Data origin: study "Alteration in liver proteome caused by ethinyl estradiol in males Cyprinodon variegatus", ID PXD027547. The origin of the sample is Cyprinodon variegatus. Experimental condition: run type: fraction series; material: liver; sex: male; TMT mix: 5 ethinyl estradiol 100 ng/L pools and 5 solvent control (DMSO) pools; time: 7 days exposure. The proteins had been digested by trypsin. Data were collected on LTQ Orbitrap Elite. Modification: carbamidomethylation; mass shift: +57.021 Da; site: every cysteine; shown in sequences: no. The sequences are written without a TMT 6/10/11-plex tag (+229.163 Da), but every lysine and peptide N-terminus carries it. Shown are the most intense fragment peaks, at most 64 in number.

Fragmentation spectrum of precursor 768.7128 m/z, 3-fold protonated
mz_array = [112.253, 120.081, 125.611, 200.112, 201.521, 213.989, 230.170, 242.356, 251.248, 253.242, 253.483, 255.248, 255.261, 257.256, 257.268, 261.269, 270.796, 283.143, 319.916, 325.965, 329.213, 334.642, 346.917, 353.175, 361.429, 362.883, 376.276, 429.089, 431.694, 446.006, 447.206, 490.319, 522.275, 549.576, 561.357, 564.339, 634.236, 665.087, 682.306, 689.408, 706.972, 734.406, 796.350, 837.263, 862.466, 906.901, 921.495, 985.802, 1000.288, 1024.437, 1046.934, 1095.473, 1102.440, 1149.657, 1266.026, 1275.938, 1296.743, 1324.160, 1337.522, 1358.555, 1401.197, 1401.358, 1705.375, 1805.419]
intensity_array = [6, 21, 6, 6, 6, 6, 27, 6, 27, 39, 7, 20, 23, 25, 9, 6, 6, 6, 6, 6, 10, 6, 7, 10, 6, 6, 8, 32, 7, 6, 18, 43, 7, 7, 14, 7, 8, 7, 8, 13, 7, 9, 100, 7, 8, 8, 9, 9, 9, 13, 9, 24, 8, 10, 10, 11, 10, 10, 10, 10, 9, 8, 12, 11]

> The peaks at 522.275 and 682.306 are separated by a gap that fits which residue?
The spacing comes out at 160.031. That corresponds to cysteine (C) with carbamidomethylation, residue mass 160.031.

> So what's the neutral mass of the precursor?
2303.117 Da. Working: subtract the proton mass 1.00728 from the m/z, then multiply by 3.

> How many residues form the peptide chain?
16 residues long.

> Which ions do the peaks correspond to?
376.276 = y1 +K, 490.319 = y3 +GG, 561.357 = y4 +A, 689.408 = y5 +Q, 522.275 = b2 +YE, 682.306 = b3 +C, 796.350 = b4 +N, 1024.437 = b6 +PM, 1095.473 = b7 +A, 447.206 = internal PMAF, 120.081 = Imm-F, 230.170 = whole tag

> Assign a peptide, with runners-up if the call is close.
YECNPMAFIMEQAGGK (99%)

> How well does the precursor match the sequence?
The expected m/z is 768.7124, making the error +0.5 ppm.

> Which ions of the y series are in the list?
y1, y3, y4 and y5.